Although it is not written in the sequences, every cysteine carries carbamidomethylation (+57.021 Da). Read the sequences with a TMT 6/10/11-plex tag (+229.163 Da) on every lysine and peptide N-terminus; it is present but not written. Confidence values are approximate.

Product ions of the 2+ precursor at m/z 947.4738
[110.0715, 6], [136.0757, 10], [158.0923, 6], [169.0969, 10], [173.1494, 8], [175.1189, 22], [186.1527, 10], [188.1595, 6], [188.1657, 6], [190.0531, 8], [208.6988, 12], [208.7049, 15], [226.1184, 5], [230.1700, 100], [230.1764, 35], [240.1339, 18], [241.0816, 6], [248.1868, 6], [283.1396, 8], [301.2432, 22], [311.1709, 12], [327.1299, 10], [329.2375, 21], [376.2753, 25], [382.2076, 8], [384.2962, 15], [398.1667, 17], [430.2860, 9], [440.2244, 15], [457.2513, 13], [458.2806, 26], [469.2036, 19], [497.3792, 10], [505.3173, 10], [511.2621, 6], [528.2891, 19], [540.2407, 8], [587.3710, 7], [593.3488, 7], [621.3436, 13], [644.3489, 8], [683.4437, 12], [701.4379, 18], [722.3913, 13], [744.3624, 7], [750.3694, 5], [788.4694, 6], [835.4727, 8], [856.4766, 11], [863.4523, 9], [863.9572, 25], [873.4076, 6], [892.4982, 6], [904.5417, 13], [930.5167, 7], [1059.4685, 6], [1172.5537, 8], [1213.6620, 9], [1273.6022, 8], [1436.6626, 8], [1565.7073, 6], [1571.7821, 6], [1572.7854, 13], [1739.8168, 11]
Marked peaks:
175.1189	y1 +R
457.2513	y4 +PGQ
528.2891	y5 +A
744.3624	y7 +SE
873.4076	y8 +E
1059.4685	y10 +GE
1172.5537	y11 +L
1273.6022	y12 +T
1436.6626	y13 +Y
1565.7073	y14 +E
329.2375	b1 +V
458.2806	b2 +E
621.3436	b3 +Y
722.3913	b4 +T
835.4727	b5 +L
892.4982	b6 +G
158.0923	y1-NH3
440.2244	y4-NH3
511.2621	y5-NH3
301.2432	a1
430.2860	a2
593.3488	a3
226.1184	int. APG
283.1396	int. PGQ
136.0757	Y immonium
230.1700	tag ion
Sequences that fit:
  VEYTLGEESEAPGQR, probability 99%
Mods: only the fixed ones
Monoisotopic mass: 1892.9319 Da
Matched intensity: 46%
Cleavages seen: 11 of 14
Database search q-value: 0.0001
Protein's organism: Homo sapiens
Measured neutral mass: 1892.933 Da

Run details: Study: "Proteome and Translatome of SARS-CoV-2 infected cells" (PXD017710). Sample species: Homo sapiens. Recorded for this sample: run type: fraction series; material: cells; fraction: 1. The proteins underwent trypsin digestion. For these measurements the instrument was Q Exactive HF and fragmentation was done by HCD.